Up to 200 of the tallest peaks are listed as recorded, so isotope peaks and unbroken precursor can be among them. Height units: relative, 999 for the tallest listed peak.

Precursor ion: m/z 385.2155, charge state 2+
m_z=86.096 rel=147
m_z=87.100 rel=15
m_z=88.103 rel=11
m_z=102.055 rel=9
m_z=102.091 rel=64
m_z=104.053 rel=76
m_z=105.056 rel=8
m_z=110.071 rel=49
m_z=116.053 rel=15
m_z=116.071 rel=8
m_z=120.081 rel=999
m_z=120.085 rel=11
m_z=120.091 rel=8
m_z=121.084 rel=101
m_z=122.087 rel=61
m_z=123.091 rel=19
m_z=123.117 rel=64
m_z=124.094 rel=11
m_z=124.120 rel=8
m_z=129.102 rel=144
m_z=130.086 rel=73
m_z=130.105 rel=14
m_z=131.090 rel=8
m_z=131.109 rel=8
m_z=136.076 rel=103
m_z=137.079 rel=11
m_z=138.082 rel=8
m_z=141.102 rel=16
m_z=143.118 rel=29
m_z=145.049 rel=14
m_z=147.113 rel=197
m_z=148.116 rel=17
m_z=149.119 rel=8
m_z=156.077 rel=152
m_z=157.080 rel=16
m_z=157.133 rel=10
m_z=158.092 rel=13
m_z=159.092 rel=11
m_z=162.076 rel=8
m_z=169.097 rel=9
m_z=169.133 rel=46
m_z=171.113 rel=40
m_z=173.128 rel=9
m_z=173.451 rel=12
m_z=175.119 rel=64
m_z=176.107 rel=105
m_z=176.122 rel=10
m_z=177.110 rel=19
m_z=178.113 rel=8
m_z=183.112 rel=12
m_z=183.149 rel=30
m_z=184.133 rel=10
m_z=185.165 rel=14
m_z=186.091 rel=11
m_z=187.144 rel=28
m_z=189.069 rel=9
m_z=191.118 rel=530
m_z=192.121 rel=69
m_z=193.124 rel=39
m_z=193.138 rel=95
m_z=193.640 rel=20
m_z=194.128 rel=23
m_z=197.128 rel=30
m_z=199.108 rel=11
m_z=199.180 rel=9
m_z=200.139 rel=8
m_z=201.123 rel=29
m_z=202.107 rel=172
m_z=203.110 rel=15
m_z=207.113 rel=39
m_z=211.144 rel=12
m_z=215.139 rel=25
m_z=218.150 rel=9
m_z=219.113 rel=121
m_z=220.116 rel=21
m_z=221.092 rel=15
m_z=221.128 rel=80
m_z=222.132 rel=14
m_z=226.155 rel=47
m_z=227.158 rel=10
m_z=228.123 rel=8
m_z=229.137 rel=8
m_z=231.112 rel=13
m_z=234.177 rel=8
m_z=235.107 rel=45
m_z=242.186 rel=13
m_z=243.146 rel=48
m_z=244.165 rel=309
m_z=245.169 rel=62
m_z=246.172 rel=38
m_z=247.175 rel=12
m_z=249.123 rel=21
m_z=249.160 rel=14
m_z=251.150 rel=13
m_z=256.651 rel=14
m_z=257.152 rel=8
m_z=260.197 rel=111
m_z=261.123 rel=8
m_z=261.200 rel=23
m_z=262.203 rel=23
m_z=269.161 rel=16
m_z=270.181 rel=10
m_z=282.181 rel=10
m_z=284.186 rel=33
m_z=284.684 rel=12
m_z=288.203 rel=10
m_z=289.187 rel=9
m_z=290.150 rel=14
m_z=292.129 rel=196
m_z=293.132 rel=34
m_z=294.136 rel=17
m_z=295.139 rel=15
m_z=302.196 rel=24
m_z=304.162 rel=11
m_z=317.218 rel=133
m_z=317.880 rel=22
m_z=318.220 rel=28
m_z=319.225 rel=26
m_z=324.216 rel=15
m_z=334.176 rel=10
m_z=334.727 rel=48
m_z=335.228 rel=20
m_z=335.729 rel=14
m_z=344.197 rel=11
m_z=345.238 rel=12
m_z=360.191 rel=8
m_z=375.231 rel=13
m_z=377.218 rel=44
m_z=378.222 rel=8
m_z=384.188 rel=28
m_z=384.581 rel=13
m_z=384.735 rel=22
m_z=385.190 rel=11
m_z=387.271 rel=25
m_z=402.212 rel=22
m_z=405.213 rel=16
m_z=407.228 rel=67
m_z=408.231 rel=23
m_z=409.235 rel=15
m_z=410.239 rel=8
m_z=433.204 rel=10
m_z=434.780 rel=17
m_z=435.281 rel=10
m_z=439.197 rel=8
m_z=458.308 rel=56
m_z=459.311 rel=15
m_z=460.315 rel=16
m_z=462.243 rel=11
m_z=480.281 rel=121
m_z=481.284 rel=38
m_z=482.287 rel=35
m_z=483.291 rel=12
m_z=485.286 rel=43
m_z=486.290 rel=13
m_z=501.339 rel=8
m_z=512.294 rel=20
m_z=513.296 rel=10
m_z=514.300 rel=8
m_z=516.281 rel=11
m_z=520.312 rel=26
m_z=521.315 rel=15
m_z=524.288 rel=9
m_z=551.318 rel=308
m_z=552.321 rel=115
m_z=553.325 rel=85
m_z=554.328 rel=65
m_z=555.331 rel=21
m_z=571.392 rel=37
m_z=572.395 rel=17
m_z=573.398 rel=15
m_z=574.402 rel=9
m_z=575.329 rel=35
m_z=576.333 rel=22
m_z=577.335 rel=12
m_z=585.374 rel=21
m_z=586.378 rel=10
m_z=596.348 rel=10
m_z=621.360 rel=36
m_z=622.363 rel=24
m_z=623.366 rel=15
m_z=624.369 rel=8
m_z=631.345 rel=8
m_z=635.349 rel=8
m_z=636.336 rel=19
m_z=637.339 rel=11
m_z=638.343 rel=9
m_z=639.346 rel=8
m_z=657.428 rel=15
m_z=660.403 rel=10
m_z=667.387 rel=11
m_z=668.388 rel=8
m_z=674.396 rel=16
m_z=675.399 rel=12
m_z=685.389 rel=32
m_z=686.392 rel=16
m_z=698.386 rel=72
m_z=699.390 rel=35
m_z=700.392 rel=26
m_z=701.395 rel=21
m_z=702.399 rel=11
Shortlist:
1. AFAYGLK (confidence 0.99)
Mods: none
Theoretical neutral mass: 768.4170 Da
Error: -0.8 ppm
Matched intensity: 52%
Bonds covered: 6 of 6
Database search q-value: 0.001
Protein: Large ribosomal subunit assembly factor BipA (bipA, P0A3B3)
Location: 116-122
Taxon: Escherichia coli
Observed mass: 768.416 Da
Order taken from the database: none
Ions assigned: y1 147.11; y2 260.20; y3 317.22; y4 480.28; y5 551.32; y6 698.39; b2 219.11; b3 290.15; y1-H2O 129.10; y1-NH3 130.09; y2-H2O 242.19; a2 191.12; internal GL-CO 143.12; internal GL 171.11; internal AY-CO 207.11; internal YG 221.09; internal AY 235.11; internal AYG 292.13; internal YGL 334.18; internal AYGL 405.21; internal FAYG 439.20; imm L/I 86.10; imm F 120.08; imm Y 136.08; imm L/I isotope 87.10; imm F isotope 121.08; y1-H2O isotope 130.11; y1-NH3 isotope 131.09; imm Y isotope 137.08; y1 isotope 148.12; a2 isotope 192.12; b2 isotope 220.12; y2 isotope 261.20; internal AYG isotope 293.13; y3 isotope 318.22; y4 isotope 481.28; y5 isotope 552.32; y5 2nd isotope 553.33; y6 isotope 699.39; y6 2nd isotope 700.39; y6 3rd isotope 701.40

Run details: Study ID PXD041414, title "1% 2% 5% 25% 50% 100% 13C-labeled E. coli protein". The sample comes from Escherichia coli. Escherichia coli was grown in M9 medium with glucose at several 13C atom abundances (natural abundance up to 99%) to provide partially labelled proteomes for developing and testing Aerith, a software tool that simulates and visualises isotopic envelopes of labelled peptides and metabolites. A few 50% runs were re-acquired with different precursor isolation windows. Sample conditions: material: cells; medium: M9 minimal medium with glucose; extract: TCA-acetone protein extract, FASP tryptic digest; treatment: 13C-glucose labelling; dose: 5% 13C atom abundance. Protease for the digest: trypsin. Fragmentation by HCD; spectra measured on Orbitrap Fusion.